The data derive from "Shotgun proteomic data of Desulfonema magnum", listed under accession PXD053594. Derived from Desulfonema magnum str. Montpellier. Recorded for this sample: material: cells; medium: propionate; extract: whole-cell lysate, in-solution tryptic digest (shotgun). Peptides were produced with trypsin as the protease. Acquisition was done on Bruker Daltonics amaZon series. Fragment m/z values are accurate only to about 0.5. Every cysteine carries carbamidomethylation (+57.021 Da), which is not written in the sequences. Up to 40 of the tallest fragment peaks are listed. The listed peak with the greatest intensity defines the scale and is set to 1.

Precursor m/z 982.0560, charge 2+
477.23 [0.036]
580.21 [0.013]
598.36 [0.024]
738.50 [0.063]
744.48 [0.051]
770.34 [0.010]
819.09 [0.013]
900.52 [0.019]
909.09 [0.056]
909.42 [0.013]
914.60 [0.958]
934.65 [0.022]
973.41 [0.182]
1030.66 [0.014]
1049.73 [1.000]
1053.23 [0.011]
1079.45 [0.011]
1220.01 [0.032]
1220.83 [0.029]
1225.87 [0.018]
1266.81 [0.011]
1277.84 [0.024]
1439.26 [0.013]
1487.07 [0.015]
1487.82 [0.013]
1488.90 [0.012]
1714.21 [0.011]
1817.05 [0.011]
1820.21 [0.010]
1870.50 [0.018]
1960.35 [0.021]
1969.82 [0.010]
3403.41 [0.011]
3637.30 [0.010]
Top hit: VLNVVGRPVDGLGPISQDK
Certainty: 90%
Error: +3.9 ppm | Share of listed intensity explained: 89% | Protein match: ATP synthase subunit beta (atpD, A0A975BXK7) | Location: 95-113 | Observed mass: 1962.097 Da | Order taken from the database: V1-R7, P8-V9, G11-L12, G13-I15, S16-D18
Fragment matches: 477.23 y4; 738.50 b7; 744.48 y7; 909.09 b18++; 914.60 y9; 934.65 b9; 973.41 precursor-H2O++; 1049.73 b10; 1220.01 b12; 1220.83 b12 iso1; 1487.07 b15; 1817.05 b18